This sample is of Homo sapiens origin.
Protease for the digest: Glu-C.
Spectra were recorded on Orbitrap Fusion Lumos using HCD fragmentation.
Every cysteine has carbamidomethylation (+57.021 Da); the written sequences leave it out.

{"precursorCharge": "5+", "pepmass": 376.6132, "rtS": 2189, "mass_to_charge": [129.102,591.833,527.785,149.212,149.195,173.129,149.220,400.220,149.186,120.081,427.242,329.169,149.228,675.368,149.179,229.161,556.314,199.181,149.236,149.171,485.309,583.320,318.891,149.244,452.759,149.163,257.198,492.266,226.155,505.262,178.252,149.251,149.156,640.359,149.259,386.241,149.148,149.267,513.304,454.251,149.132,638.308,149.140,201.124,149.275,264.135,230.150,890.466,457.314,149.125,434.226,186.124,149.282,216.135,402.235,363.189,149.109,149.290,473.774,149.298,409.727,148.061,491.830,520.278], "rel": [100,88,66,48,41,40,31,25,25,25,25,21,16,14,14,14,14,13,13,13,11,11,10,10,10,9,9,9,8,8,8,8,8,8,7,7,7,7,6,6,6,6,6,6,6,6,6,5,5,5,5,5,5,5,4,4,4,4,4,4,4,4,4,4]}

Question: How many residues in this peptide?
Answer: 16 residues long.

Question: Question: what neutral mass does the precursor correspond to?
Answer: It comes to 1878.030 Da, via (m/z − 1.00728) × 5.

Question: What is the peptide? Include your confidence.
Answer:
1. SLKGVDPKFLRNMRFA (confidence 0.99)

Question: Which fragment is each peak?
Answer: 120.081 [imm(F)], 173.129 [a(2)], 201.124 [b(2)], 386.241 [b(4)], 400.220 [int KGVD], 427.242 [y(10)+++], 454.251 [y(7)++], 457.314 [a(5)], 485.309 [b(5)], 527.785 [y(8)++], 591.833 [y(9)++], 638.308 [y(5)], 640.359 [y(10)++], 890.466 [y(7)-NH3]

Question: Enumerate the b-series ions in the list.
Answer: b2, b4 and b5.

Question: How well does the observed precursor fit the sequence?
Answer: Expected m/z 376.6132; deviation -0.1 ppm.